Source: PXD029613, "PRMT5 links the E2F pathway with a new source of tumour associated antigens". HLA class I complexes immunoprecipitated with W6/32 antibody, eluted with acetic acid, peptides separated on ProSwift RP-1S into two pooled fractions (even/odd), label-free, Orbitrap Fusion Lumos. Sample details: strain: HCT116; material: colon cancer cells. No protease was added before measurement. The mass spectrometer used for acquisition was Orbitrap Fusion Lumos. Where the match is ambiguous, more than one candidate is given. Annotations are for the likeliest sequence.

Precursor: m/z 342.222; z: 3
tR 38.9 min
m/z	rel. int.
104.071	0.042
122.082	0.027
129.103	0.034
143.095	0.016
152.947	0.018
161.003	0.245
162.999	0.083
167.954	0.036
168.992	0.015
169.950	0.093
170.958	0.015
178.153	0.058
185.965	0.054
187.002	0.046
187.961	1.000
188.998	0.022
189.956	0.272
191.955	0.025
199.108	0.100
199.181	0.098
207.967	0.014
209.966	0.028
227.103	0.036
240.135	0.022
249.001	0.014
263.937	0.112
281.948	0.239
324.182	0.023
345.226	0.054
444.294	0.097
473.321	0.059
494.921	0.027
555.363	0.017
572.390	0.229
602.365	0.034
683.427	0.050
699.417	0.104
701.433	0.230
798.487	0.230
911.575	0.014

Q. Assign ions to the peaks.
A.
345.226 y3 +ARV
444.294 y4 +V
572.390 y5 +K
701.433 y6 +E
798.487 y7 +P
911.575 y8 +L
555.363 y5-NH3
683.427 y6-H2O
199.181 a2

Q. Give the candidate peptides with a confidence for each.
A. ILPEKVARV
Confidence: 99%